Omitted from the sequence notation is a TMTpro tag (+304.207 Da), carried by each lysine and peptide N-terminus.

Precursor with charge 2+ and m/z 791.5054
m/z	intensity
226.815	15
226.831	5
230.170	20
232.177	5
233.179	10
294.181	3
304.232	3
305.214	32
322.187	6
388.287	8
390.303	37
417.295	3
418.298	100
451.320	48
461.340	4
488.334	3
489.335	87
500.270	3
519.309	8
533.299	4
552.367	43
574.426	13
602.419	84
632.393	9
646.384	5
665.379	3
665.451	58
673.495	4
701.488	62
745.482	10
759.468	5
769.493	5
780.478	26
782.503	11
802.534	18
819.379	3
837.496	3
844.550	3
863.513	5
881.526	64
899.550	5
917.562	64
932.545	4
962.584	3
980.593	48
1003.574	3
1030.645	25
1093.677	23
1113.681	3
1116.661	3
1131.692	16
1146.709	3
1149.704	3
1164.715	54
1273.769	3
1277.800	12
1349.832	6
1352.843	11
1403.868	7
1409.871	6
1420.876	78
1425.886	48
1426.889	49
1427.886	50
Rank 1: IAIVTDLTK
Estimated probability: 99%
Chemical formula: C60[13C]14H130N12[15N]4O20 | Calculated mass: 1580.9998 Da | Mass error: -2.3 ppm | Share of listed intensity explained: 69% | Bond coverage: 8 of 8 | Protein: Universal stress protein (Bd3193, Q6MIG5) | Organism: Bdellovibrio bacteriovorus | Measured neutral mass: 1580.996 Da | Residues the ladder does not order: none
Labelled peaks: 451.32 y1, 552.37 y2, 665.45 y3, 780.48 y4, 881.53 y5, 980.59 y6, 1093.68 y7, 1164.72 y8, 418.30 b1, 489.34 b2, 602.42 b3, 701.49 b4, 802.53 b5, 917.56 b6, 1030.65 b7, 1131.69 b8, 863.51 y5-H2O, 962.58 y6-H2O, 1146.71 y8-H2O, 899.55 b6-H2O, 1113.68 b8-H2O, 390.30 a1, 461.34 a2, 574.43 a3, 673.50 a4, 782.50 p-H2O++, 305.21 cleaved tag

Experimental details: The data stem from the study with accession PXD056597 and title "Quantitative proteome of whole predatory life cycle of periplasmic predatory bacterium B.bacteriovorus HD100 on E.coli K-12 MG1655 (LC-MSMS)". Sample origin: Bdellovibrio bacteriovorus HD100. The sample was digested using trypsin. The data come from Orbitrap Fusion Lumos.